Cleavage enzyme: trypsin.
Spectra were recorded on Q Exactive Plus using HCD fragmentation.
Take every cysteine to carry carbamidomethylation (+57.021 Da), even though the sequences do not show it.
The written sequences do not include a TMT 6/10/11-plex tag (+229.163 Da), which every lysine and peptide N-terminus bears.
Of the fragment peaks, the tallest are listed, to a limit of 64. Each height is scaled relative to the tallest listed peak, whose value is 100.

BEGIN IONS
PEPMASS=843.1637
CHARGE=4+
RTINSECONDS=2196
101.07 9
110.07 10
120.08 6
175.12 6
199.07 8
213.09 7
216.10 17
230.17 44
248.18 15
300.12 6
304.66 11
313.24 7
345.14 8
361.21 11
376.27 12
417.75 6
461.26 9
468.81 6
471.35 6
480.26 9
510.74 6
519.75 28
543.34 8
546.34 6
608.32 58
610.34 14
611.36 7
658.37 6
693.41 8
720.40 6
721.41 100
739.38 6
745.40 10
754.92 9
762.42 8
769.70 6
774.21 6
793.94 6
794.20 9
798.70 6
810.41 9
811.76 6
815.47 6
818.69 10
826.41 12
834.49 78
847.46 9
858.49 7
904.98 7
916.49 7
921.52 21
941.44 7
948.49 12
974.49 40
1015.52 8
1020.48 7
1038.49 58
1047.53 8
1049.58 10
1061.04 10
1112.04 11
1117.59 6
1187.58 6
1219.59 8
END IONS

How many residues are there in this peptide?
23 residues in total.

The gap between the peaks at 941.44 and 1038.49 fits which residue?
gap=97.05; residue=proline (P); residue mass=97.05

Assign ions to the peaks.
| m/z | ion |
|---|---|
| 101.07 | imm(Q) |
| 213.09 | int(PD) |
| 216.10 | int(SQ) |
| 230.17 | whole tag |
| 300.12 | int(PDS) |
| 345.14 | int(SQE) |
| 471.35 | int(KI) |
| 480.26 | b2 |
| 510.74 | y7-H2O^2 |
| 519.75 | y7^2 |
| 543.34 | int(NAK) |
| 546.34 | y3-CH4SO |
| 608.32 | b3 |
| 610.34 | y3 |
| 658.37 | int(DNAK) |
| 693.41 | a4 |
| 721.41 | b4 |
| 739.38 | y4 |
| 754.92 | y9^2 |
| 762.42 | y5-CH4SO |
| 826.41 | y5 |
| 834.49 | b5 |
| 847.46 | y11^2 |
| 904.98 | y12^2 |
| 916.49 | y13-CH4SO^2 |
| 921.52 | b6 |
| 941.44 | y6 |
| 948.49 | y13^2 |
| 974.49 | y7-CH4SO |
| 1020.48 | y7-H2O |
| 1038.49 | y7 |
| 1047.53 | y15-H3PO4^2 |
| 1049.58 | b7 |
| 1061.04 | b15-H3PO4^2 |
| 1112.04 | y16-H3PO4^2 |
| 1117.59 | b16-H3PO4^2 |
| 1219.59 | y18-H3PO4^2 |

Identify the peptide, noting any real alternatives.
SYQLISQES(+79.97)ESDNAKIPDSESKM(+15.99) - good, 95%

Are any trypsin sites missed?
Missed cleavage count: 2; located after K15 and K22.

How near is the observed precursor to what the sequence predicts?
The calculated value is m/z 843.1649, and the resulting error is -1.4 ppm.

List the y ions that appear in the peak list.
y3, y4, y5, y6, y7, y9, y11, y12 and y13.